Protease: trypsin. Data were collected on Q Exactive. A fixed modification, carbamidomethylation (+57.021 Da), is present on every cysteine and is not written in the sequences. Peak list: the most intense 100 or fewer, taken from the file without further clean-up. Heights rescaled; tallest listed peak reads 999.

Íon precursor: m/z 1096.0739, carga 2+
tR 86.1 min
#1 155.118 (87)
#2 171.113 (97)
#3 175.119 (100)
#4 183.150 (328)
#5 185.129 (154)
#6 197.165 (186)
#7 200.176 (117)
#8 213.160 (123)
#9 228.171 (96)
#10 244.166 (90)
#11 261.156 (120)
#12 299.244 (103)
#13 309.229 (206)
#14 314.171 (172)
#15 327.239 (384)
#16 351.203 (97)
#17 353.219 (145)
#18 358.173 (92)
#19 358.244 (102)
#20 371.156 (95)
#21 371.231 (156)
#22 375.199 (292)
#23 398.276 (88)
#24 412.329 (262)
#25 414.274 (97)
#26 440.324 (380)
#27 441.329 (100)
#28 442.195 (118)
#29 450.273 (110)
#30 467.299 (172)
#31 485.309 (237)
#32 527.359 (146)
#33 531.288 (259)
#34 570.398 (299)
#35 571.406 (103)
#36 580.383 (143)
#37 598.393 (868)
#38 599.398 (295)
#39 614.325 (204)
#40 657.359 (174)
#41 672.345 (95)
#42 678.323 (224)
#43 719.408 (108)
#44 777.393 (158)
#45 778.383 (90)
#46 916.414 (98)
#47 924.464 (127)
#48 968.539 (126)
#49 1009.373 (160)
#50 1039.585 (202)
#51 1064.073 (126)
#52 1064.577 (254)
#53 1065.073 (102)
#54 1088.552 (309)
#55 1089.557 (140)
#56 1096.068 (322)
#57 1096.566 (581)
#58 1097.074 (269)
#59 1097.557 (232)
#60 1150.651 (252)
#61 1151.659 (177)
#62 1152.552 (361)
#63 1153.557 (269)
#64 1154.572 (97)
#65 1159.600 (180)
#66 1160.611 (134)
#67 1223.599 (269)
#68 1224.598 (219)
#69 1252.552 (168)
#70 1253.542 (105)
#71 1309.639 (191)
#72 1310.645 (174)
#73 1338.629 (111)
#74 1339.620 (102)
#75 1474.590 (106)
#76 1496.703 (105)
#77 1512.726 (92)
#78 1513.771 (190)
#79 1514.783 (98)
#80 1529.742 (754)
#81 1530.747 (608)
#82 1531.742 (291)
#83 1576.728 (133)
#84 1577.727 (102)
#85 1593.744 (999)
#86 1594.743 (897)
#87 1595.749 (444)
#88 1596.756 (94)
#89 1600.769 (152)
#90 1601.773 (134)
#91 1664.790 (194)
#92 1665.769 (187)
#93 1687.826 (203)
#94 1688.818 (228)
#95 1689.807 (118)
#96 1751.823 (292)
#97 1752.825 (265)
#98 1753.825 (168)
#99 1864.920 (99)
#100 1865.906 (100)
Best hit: KVVISAPSADAPMFVM[Oxidation]GVNNK
Confidence: 99%
Formula: C96H159N25O29S2
Monoisotopic mass: 2190.1177 Da
Precursor mass error: +7.1 ppm
Intensity explained: 74%
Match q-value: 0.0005
Observed mass: 2190.133 Da
Assignments:
- 1593.744: y15
- 1594.743: y15 iso1
- 598.393: b6
- 1529.742: y15-CH4SO
- 1530.747: y15-CH4SO iso1
- 1096.566: prec^2+ iso1
- 1595.749: y15 iso2
- 327.239: b3
- 440.324: b4
- 1152.552: y10
- 1096.068: prec^2+
- 1088.552: y10-CH4SO
- 570.398: a6
- 599.398: b6 iso1
- 375.199: y3
- 1751.823: y17
- 1531.742: y15-CH4SO iso2
- 1097.074: prec^2+ iso2
- 1153.557: y10 iso1
- 1223.599: y11
- 1752.825: y17 iso1
- 412.329: a4
- 531.288: y5
- 1064.577: prec-CH4SO^2+ iso1
- 1688.818: y17-CH4SO iso1
- 678.323: y6
- 1224.598: y11 iso1
- 309.229: b3-H2O
- 614.325: y6-CH4SO
- 1687.826: y17-CH4SO
- 1039.585: b11
- 1664.790: y16
- 1159.600: y11-CH4SO
- 1753.825: y17 iso2
- 777.393: y7
- 371.231: int(VISA)
- 527.359: b5
- 580.383: b6-H2O
- 1089.557: y10-CH4SO iso1
- 1160.611: y11-CH4SO iso1
- 1576.728: y15-NH3
- 924.464: y8
- 968.539: b10
- 1064.073: prec-CH4SO^2+
- 213.160: int(VI)
- 261.156: y2
- 442.195: int(PSADA)
- 1689.807: y17-CH4SO iso2
- 200.176: a2
- 1338.629: y12
- 1496.703: y14
- 299.244: a3
- 571.406: a6 iso1
- 1577.727: y15-NH3 iso1
- 1065.073: prec-CH4SO^2+ iso2
- 1339.620: y12 iso1
- 441.329: b4 iso1
- 1864.920: y18
- 228.171: b2
- 371.156: int(PSAD)
- 1596.756: y15 iso3
- 358.173: y3-NH3